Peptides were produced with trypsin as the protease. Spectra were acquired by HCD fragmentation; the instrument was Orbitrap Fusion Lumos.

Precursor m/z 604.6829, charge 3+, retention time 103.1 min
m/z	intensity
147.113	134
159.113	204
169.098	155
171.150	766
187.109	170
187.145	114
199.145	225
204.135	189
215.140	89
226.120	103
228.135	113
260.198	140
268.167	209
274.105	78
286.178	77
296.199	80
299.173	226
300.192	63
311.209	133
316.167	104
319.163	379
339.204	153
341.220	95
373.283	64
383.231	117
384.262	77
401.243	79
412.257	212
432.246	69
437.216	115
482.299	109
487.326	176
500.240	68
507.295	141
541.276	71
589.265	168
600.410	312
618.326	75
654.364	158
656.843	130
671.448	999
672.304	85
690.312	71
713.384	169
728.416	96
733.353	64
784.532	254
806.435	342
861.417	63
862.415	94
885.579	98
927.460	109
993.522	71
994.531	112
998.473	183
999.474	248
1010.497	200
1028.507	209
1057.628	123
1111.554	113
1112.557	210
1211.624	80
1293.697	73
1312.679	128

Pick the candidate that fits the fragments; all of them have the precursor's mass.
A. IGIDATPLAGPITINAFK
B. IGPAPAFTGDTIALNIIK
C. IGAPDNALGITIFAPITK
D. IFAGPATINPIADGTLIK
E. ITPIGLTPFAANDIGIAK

B (IGPAPAFTGDTIALNIIK). Matched fragment ions of the b and y series: 1 for A, 16 for B, 2 for C, 4 for D and 3 for E.

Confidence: almost certain
Assignments: 147.113 -> y1 | 187.145 -> y3 2+ | 226.120 -> internal GPA | 260.198 -> y2 | 268.167 -> b3 | 274.105 -> internal TGD | 286.178 -> internal TIA | 299.173 -> internal ALN | 311.209 -> a4 | 316.167 -> internal PAF | 339.204 -> b4 | 341.220 -> internal LNI | 373.283 -> y3 | 412.257 -> internal IALN | 487.326 -> y4 | 507.295 -> b6 | 589.265 -> internal PAFTGD | 600.410 -> y5 | 654.364 -> b7 | 671.448 -> y6 | 728.416 -> y14-H2O 2+ | 784.532 -> y7 | 885.579 -> y8 | 927.460 -> b10 | 1010.497 -> b11-H2O | 1028.507 -> b11 | 1057.628 -> y10